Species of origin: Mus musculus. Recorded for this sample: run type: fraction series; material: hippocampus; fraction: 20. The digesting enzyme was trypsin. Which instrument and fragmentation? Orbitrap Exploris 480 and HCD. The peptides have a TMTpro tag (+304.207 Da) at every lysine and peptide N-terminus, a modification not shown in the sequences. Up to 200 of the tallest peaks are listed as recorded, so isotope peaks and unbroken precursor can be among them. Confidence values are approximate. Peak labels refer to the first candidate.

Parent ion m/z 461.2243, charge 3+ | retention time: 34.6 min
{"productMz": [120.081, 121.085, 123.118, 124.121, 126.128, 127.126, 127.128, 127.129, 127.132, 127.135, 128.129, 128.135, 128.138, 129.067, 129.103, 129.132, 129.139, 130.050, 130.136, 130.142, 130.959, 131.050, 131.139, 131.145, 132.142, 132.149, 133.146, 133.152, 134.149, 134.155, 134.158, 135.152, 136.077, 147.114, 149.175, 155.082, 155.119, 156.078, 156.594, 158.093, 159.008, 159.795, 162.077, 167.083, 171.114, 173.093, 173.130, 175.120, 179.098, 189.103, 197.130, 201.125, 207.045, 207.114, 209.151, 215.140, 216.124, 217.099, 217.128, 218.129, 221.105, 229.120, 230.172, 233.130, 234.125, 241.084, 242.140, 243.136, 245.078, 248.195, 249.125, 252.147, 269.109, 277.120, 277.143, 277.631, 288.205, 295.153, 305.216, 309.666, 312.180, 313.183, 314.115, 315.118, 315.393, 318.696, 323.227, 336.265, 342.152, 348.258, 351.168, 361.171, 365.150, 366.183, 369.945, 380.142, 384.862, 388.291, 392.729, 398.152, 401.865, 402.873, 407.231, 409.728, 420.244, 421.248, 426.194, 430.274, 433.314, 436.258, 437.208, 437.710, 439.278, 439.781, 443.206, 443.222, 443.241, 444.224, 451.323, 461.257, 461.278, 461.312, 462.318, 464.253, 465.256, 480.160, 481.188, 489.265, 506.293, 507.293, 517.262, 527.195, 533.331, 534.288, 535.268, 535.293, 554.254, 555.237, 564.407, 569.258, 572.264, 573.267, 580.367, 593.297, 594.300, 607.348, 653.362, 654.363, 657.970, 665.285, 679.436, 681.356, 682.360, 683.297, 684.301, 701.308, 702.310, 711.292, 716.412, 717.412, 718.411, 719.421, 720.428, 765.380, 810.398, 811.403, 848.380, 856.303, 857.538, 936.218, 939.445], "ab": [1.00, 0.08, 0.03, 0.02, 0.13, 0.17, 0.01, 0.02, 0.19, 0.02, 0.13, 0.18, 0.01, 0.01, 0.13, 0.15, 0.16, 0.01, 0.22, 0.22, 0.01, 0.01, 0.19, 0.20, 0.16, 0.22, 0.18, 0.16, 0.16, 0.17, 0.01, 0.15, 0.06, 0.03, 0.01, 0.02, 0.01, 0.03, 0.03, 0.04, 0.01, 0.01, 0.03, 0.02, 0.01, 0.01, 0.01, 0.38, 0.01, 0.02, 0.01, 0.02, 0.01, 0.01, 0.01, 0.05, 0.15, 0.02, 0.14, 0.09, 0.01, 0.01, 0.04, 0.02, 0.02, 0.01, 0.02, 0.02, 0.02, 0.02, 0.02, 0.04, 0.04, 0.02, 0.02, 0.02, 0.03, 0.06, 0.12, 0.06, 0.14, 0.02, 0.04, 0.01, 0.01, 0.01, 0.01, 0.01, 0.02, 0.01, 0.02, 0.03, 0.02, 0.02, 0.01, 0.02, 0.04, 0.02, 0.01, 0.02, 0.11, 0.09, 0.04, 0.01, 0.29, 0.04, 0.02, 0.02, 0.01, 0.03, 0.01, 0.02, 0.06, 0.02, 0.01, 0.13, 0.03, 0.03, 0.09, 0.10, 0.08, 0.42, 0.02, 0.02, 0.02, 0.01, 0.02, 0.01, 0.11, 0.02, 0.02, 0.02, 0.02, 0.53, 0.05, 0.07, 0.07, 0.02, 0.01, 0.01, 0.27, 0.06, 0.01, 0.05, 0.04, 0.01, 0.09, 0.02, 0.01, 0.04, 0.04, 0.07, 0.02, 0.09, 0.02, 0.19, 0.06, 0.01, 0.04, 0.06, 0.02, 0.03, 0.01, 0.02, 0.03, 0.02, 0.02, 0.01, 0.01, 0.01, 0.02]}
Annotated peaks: y1 (175.120) | y2 (312.180) | y2^2 (156.594) | y3 (443.222) | y4 (572.264) | y5 (701.308) | y6 (848.380) | b1 (420.244) | b2 (534.288) | b3 (681.356) | b4 (810.398) | b5 (939.445) | y1-NH3 (158.093) | y2-NH3 (295.153) | y3-NH3 (426.194) | y4-H2O (554.254) | y4-NH3 (555.237) | y4-H2O^2 (277.631) | y5-H2O (683.297) | y5-H2O^2 (342.152) | b2-NH3 (517.262) | a2 (506.293) | a3 (653.362) | internal-FE-CO (249.125) | internal-MH (269.109) | internal-FE (277.120) | internal-EMH-H2O (380.142) | internal-EMH (398.152) | internal-EEMH (527.195) | imm(F) (120.081) | tag ion (305.216) | reporter (126.128) | reporter (127.126) | reporter (127.128) | reporter (127.129) | reporter (127.132) | reporter (127.135) | reporter (128.129) | reporter (128.135) | reporter (128.138) | reporter (129.132) | reporter (129.139) | reporter (130.136) | reporter (130.142) | reporter (131.139) | reporter (131.145) | reporter (132.142) | reporter (132.149) | reporter (133.146) | reporter (133.152) | reporter (134.149) | reporter (134.155) | reporter (134.158) | reporter (135.152) | imm(F) 13C (121.085) | y2 13C (313.183) | b1 13C (421.248) | y3 13C (444.224) | a2 13C (507.293) | b2 13C (535.293) | y4 13C (573.267) | a3 13C (654.363) | b3 13C (682.360) | y5-H2O 13C (684.301) | y5 13C (702.310) | b4 13C (811.403)
Match: DNFEEMHR
ID confidence: high
Also possible: n/a
Formula: C52[13C]7H89N15[15N]2O19S; Mass error: +6.8 ppm; Bonds covered: 7 of 7; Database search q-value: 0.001; From protein: Tubulin gamma-2 chain (Tubg2, Q8VCK3); Location: 416-423; Protein's organism: Mus musculus